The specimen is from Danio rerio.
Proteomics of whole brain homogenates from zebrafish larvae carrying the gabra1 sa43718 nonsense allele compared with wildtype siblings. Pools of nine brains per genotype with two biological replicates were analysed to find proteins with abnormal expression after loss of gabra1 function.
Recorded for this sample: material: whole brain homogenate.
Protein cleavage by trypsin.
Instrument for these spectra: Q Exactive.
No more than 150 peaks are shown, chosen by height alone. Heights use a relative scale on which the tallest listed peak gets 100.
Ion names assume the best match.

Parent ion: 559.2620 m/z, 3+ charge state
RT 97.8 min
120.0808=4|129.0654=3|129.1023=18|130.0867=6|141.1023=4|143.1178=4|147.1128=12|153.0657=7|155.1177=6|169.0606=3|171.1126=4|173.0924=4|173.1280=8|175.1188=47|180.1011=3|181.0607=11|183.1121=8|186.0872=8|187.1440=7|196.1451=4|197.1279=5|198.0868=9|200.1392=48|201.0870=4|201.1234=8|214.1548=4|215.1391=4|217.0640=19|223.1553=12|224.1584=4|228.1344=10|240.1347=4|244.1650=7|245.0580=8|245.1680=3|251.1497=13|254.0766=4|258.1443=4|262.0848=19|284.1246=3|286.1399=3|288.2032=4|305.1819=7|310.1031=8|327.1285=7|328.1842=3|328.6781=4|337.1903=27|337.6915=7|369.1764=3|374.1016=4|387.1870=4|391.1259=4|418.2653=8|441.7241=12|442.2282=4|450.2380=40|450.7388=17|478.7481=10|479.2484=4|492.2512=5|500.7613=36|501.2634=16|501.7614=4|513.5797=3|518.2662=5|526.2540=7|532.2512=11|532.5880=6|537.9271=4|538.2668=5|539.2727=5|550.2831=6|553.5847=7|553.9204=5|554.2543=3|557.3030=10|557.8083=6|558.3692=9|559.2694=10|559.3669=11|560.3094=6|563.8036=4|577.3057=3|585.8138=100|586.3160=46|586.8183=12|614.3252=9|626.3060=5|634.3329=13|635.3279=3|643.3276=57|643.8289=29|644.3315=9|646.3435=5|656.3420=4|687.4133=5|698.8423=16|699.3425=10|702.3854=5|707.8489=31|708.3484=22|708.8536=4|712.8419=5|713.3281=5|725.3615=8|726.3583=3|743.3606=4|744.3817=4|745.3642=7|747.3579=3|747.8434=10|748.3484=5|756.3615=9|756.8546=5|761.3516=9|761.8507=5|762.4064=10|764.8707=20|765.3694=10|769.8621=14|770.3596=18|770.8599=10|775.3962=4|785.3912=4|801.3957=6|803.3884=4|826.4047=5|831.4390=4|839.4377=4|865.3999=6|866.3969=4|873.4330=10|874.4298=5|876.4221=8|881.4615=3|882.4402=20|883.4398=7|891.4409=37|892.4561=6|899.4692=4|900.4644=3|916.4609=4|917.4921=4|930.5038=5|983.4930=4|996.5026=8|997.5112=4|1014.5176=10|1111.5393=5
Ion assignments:
- 175.1188: y1 +R
- 337.1903: y5²⁺
- 899.4692: y7 +PE
- 450.2380: y7²⁺
- 500.7613: y8²⁺ +T
- 557.3030: y9²⁺ +L
- 585.8138: y10²⁺ +G
- 643.3276: y11²⁺ +D
- 707.8489: y12²⁺ +E
- 764.8707: y13²⁺ +N
- 262.0848: b2 +M[Oxidation]N
- 391.1259: b3 +E
- 656.3420: y5-NH3
- 328.1842: y5-H2O²⁺
- 328.6781: y5-NH3²⁺
- 785.3912: y6-NH3
- 881.4615: y7-H2O
- 882.4402: y7-NH3
- 441.7241: y7-NH3²⁺
- 983.4930: y8-NH3
- 492.2512: y8-NH3²⁺
- 577.3057: y10-NH3²⁺
- 698.8423: y12-H2O²⁺
- 756.3615: y13-NH3²⁺
- 198.0868: b2-CH4SO
- 245.0580: b2-NH3
- 327.1285: b3-CH4SO
- 374.1016: b3-NH3
- 537.9271: parent-CH4SO³⁺
- 553.5847: parent-NH3³⁺
- 143.1178: int GL-CO
- 171.1126: int GL
- 187.1440: int LT-CO
- 197.1279: int LT-H2O
- 215.1391: int LT
- 286.1399: int DGL
- 387.1870: int DGLT
- 725.3615: int PEQRVD
- 337.6915: y5²⁺ isotope
- 442.2282: y7-NH3²⁺ isotope
- 450.7388: y7²⁺ isotope
- 501.2634: y8²⁺ isotope
- 501.7614: y8²⁺ 2nd isotope
- 538.2668: parent-CH4SO³⁺ isotope
- 553.9204: parent-NH3³⁺ isotope
- 554.2543: parent-NH3³⁺ 2nd isotope
- 557.8083: y9²⁺ isotope
- 586.3160: y10²⁺ isotope
- 586.8183: y10²⁺ 2nd isotope
- 643.8289: y11²⁺ isotope
- 644.3315: y11²⁺ 2nd isotope
- 699.3425: y12-H2O²⁺ isotope
- 708.3484: y12²⁺ isotope
- 708.8536: y12²⁺ 2nd isotope
- 726.3583: int PEQRVD isotope
- 765.3694: y13²⁺ isotope
- 883.4398: y7-NH3 isotope
Proposed sequence: M[Oxidation]NEDGLTPEQRVDR
Confidence in the match: 0.99
Molecular formula: C66H110N22O27S
Theoretical neutral mass: 1674.7631 Da
Precursor error: +0.6 ppm
Explained intensity: 53%
Cleavages seen: 9 of 13
From protein: Visinin-like 1b (vsnl1b, Q5TZ35)
Protein positions: 140-153
Organism: Danio rerio
Observed mass: 1674.764 Da